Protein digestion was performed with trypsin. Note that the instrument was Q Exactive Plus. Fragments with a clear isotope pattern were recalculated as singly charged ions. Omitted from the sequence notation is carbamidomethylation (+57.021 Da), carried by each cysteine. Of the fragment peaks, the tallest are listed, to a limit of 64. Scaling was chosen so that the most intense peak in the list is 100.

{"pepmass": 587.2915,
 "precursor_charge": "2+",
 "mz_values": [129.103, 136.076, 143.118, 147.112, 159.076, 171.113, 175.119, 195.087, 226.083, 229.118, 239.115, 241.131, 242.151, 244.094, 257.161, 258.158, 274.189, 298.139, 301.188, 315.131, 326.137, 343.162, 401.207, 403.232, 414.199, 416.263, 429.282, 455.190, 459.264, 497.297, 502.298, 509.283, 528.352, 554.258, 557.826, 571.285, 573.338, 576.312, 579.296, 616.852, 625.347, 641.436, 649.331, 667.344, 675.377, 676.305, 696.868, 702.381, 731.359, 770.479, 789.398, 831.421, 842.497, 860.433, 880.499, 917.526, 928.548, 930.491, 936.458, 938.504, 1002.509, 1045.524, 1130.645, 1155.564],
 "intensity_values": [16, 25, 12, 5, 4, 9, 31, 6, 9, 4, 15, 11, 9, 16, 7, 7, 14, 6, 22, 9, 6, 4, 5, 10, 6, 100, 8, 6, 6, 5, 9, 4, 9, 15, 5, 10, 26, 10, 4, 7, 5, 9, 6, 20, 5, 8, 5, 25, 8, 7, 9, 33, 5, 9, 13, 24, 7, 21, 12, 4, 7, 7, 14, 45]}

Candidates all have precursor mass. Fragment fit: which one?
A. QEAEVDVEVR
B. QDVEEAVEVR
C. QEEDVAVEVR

The answer is B, QDVEEAVEVR.

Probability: 0.99
Labelled peaks: y7 831.421, y1 175.119, y5 573.338, y6 702.381, y8 930.491, b2 244.094, y2 274.189, y3 403.232, y4 502.298, b2-H2O 226.083, y9 1045.524, y2-NH3 257.161, b3-NH3 326.137, b3 343.162